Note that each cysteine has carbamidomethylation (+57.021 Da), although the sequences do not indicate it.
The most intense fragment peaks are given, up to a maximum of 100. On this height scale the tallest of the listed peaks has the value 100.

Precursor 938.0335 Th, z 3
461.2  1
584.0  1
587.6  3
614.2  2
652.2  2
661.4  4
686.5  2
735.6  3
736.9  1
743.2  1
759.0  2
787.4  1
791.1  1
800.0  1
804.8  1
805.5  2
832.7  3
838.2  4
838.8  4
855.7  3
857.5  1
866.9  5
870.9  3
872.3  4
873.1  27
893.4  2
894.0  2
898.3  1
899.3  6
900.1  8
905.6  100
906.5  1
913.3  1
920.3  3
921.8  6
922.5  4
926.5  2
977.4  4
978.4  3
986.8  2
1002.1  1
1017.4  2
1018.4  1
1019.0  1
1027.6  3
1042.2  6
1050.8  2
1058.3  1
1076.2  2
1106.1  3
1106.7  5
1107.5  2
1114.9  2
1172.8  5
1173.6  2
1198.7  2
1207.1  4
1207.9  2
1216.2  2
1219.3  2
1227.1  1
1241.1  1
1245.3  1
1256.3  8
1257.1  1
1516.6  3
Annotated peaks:
* 661.4 = y6
* 1017.4 = y9
* 1173.6 = y10
* 735.6 = y12++
* 1114.9 = y18++
* 1172.8 = y19++
* 686.5 = y12-H3PO4++
* 873.1 = y15-H3PO4++
* 1207.1 = y20-H3PO4++
* 614.2 = b6-H3PO4
* 872.3 = b8-H3PO4
* 1245.3 = b11-H3PO4
* 1027.6 = b17-H3PO4++
* 905.6 = precursor-H3PO4+++
* 1018.4 = y9 M+1
First choice: SDVS(ph)DQEEDEES(ph)ERCPVSINLSK 75%; or S(ph)DVSDQEEDEES(ph)ERCPVSINLSK 25%
Positional isomers that this scan does not fully resolve.
From protein: Pericentriolar material 1 protein (Pcm1, Q9R0L6)

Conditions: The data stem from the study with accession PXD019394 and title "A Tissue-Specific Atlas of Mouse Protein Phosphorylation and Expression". The biological source of the sample is Mus musculus. Sample details: run type: fraction series; material: testis; extract: phosphopeptides, SCX-IMAC enrichment; fraction: 6. Proteins were digested with trypsin. The spectra come from LTQ Orbitrap, and fragmentation was by CID. The fragment scans are low resolution (about ±0.5 m/z).